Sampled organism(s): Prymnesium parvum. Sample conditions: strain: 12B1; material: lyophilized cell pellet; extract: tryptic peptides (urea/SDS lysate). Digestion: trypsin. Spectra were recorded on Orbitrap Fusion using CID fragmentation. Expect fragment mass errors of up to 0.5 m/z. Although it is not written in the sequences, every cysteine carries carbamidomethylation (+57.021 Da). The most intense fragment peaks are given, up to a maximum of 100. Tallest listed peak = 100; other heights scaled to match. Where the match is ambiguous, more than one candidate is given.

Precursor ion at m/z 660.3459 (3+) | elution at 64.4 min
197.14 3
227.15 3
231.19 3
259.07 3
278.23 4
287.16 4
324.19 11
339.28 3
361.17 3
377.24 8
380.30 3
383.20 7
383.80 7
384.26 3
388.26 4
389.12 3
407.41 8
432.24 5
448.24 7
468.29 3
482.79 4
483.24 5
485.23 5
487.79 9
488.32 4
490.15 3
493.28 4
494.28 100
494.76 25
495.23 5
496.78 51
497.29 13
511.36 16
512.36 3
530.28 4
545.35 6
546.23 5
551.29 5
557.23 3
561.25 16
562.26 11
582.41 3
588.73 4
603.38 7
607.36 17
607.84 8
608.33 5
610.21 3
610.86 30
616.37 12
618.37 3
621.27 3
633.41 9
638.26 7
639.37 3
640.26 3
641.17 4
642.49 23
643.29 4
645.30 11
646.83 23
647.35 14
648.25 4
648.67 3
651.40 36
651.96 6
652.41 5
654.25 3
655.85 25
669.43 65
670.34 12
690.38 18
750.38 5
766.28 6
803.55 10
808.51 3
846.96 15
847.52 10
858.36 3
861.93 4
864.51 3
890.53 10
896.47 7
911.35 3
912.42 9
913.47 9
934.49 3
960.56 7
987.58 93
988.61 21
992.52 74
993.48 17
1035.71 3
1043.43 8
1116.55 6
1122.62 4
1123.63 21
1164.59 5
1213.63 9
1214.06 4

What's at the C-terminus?
Lysine (K)

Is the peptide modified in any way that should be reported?
No modification to report.

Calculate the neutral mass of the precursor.
Taking the proton mass 1.00728 off the m/z and then multiplying by 3 gives 1978.016 Da.

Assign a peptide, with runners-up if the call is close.
ASKPVGEPPEPSLELATEK
Match probability: 99%
Alternatives: nothing close

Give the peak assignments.
287.16 -> b3; 377.24 -> y3; 432.24 -> b9 2+; 448.24 -> y4; 483.24 -> b5; 487.79 -> b10-H2O 2+; 494.28 -> y9 2+; 496.78 -> b10 2+; 545.35 -> b11 2+; 561.25 -> y5; 607.36 -> y11 2+; 645.30 -> b13 2+; 646.83 -> y12-H2O 2+; 651.40 -> b7-H2O; 655.85 -> y12 2+; 669.43 -> b7; 670.34 -> b7 isotope; 690.38 -> y6; 803.55 -> y7; 846.96 -> y16 2+; 890.53 -> y8; 987.58 -> y9; 988.61 -> y9 isotope; 992.52 -> b10; 993.48 -> b10 isotope; 1116.55 -> y10; 1213.63 -> y11

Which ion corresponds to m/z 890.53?
m/z 890.53 is labelled y8, which refers to the last 8 residues (SLELATEK), charge 1+.

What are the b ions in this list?
b3, b5, b7, b9, b10, b11 and b13.

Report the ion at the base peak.
The ion observed at m/z 494.28 is y9 2+. It represents the last 9 residues (PSLELATEK), charge 2+.

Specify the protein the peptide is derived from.
Uncharacterized protein (AB1Y20_021734, A0AB34JN27), residues 11 to 29.